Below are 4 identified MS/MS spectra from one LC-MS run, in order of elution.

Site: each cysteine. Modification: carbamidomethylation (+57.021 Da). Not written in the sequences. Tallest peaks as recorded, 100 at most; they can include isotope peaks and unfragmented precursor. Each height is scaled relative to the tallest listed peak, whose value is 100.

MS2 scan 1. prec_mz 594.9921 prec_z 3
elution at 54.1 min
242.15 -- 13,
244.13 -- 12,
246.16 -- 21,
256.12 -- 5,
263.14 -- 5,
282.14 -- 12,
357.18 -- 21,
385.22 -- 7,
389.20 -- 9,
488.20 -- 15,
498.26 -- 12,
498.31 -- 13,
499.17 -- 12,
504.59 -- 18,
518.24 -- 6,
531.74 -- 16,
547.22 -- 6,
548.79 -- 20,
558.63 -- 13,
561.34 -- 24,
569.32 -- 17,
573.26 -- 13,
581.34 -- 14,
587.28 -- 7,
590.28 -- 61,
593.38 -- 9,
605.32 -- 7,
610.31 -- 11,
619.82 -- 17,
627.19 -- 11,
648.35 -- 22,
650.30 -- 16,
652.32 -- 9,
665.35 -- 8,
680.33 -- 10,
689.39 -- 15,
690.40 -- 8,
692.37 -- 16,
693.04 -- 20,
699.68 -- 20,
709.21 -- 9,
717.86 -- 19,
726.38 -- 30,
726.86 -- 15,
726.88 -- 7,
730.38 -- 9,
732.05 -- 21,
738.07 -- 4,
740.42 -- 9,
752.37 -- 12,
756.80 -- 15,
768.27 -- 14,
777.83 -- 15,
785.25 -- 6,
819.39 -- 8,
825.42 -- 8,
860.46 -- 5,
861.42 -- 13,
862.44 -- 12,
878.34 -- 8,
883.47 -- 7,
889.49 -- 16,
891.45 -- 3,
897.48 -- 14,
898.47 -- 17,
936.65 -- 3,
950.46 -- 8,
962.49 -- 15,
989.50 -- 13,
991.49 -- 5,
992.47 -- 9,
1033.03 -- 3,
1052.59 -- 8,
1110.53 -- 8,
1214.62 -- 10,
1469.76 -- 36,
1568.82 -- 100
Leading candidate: TIVSSDKYSLQVSISR
Confidence: highly likely
Modifications: none
Molecular formula: C77H131N21O27
Bond coverage: 7 of 15
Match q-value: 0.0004
Protein match: Iron complex outermembrane recepter protein (SAMN05444388_10372, A0A1M5KGD8)
Neutral mass: 1781.954 Da
What each peak is:
y5 561.34
y6 689.39
y8 889.49
y9 1052.59
y11^2 648.35
y13 1469.76
y14 1568.82
y13-H2O^2 726.38
y13-NH3^2 726.86
y13-H2O^2+i 726.88

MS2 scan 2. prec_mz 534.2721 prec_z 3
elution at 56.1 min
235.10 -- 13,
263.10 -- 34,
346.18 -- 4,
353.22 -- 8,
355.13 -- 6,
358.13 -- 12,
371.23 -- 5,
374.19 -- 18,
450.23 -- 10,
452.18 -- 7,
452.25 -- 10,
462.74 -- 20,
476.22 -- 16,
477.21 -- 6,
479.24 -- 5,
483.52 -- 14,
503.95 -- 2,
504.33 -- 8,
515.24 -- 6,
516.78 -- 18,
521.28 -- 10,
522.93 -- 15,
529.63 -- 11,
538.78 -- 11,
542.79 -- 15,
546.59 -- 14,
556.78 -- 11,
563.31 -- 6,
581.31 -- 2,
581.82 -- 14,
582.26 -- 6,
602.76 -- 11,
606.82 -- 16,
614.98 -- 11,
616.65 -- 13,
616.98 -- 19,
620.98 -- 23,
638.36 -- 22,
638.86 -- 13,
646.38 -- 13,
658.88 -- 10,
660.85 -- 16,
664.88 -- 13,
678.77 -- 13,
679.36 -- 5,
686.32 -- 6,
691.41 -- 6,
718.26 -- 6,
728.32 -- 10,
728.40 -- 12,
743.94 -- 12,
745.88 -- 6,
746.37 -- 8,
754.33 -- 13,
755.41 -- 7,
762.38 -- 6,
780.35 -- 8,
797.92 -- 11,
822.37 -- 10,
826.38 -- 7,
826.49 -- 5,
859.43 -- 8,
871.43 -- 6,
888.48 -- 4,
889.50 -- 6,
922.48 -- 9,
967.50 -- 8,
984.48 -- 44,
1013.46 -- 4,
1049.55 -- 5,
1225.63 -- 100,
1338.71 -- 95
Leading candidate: DFILQNDKLYGM(ox)K
Confidence: highly likely
Modifications: oxidation on M12
Molecular formula: C72H113N17O22S
Bond coverage: 5 of 12
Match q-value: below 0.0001
Protein match: DNA-directed RNA polymerase subunit beta' (rpoC, A5FIJ4)
Neutral mass: 1599.794 Da
What each peak is:
y6 755.41
y8 984.48
y9^2 556.78
y10 1225.63
y11 1338.71
b2 263.10
y6-CH4SO 691.41
y11-H2O^2 660.85
b8-NH3^2 479.24
a2 235.10

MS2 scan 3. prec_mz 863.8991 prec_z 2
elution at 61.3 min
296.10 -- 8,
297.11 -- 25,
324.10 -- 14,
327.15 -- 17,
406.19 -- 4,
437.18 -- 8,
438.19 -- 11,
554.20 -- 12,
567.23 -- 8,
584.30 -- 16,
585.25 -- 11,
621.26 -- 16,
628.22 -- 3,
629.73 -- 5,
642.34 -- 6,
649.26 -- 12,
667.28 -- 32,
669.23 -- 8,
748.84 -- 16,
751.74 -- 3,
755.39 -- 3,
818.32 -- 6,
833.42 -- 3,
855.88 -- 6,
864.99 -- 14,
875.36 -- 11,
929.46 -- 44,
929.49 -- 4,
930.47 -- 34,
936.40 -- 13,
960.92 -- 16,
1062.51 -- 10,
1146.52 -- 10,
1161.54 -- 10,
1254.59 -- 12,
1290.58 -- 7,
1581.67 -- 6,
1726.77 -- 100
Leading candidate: CYIETMPFMHAAQK
Confidence: highly likely
Modifications: only the fixed ones
Molecular formula: C76H115N19O21S3
Bond coverage: 5 of 13
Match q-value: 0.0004
Neutral mass: 1725.784 Da
What each peak is:
y8 929.46
y10 1161.54
y11 1290.58
b2 324.10
b3 437.18
b5 667.28
b5-H2O 649.26
a2 296.10
prec 1726.77
y8+i 930.47

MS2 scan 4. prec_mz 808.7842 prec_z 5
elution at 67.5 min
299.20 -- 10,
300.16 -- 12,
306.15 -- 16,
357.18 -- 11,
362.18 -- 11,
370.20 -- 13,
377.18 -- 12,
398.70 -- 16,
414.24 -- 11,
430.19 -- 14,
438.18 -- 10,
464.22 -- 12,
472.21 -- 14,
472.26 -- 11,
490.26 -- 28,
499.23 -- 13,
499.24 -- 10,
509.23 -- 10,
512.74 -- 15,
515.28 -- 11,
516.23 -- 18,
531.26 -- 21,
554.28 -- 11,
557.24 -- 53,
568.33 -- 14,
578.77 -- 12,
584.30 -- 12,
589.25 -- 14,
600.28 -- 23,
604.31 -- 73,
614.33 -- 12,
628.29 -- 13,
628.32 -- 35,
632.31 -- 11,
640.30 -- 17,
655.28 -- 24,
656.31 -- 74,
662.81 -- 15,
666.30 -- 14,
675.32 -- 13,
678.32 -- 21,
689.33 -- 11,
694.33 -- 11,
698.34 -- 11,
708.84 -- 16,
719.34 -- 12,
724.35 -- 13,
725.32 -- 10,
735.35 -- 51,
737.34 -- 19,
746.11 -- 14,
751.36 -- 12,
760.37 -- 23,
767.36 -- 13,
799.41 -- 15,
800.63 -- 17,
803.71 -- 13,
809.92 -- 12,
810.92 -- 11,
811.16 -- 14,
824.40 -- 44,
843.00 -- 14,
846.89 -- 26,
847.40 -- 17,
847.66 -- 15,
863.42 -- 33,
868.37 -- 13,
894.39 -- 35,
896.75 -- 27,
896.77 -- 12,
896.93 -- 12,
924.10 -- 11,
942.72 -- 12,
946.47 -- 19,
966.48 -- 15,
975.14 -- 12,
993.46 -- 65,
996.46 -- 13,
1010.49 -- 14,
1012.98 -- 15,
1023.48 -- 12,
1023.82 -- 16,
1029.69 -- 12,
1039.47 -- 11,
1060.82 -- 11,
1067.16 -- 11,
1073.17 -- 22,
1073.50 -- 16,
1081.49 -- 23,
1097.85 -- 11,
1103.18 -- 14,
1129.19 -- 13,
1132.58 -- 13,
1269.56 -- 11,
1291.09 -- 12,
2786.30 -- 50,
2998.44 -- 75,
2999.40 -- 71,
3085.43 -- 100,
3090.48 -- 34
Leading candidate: GNRDNVPAMSGGVVTDAKDTFDQMGKPAVSMQMNSQGAK
Confidence: highly likely
Modifications: none
Molecular formula: C165H271N51O59S4
Bond coverage: 16 of 38
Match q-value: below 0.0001
Neutral mass: 4038.885 Da
What each peak is:
y5 490.26
y6 604.31
y7 735.35
y8 863.42
y10 1081.49
y17^2 896.93
y20^3 719.34
y29 2998.44
y30 3085.43
b5 557.24
b6 656.31
b7^2 377.18
b8 824.40
b12^2 578.77
b13^2 628.29
b20^2 993.46
y5-H2O 472.26
y13-NH3^2 666.30
b10-H2O^2 512.74
a6 628.32

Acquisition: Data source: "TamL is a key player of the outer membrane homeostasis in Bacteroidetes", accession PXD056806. Source species: Flavobacterium johnsoniae. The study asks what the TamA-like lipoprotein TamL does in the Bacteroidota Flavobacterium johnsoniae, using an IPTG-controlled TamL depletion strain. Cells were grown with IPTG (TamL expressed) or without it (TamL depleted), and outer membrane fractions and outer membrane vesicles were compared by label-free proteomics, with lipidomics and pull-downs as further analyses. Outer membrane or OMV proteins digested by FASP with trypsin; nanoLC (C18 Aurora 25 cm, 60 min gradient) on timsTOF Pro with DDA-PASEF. Recorded for this sample: medium: CYE medium. The protease here was trypsin. Run on timsTOF Pro.